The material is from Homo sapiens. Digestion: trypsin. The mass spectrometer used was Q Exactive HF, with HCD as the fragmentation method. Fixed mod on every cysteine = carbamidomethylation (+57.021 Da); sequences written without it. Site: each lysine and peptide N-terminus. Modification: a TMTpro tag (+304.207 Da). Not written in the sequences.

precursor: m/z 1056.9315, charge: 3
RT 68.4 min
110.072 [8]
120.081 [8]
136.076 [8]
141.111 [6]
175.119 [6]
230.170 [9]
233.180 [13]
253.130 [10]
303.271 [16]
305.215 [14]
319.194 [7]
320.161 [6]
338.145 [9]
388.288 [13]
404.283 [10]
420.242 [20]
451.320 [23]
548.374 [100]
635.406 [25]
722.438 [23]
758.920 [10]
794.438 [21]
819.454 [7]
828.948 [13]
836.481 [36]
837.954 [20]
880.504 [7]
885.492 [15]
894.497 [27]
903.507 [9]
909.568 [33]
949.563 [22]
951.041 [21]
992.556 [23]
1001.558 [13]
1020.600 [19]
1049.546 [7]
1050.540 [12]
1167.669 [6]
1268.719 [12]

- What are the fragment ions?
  {"y1": 451.320, "y2": 548.374, "y3": 635.406, "y4": 722.438, "y5": 836.481, "y6": 949.563, "y7": 1020.600, "y8": 1167.669, "y9": 1268.719, "b1": 420.242, "b3": 909.568, "b8 2+": 758.920, "b9 2+": 794.438, "b10 2+": 837.954, "b11 2+": 894.497, "b12 2+": 951.041, "b13 2+": 1001.558, "y5-NH3": 819.454, "b10-H2O 2+": 828.948, "b11-H2O 2+": 885.492, "b13-H2O 2+": 992.556, "int. TFA": 320.161, "immonium F": 120.081, "immonium Y": 136.076, "intact tag": 305.215}

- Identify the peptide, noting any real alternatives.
  DGKPPYSYASLITFAINSSPK (prob. 0.99)

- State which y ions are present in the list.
  y1, y2, y3, y4, y5, y6, y7, y8 and y9.

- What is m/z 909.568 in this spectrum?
  Ion b3 is the peak at m/z 909.568: the first 3 residues (DGK), charge 1+.

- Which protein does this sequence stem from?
  Forkhead box protein J3 (FOXJ3, Q9UPW0), residues 76 to 96.

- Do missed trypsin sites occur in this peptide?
  No, none.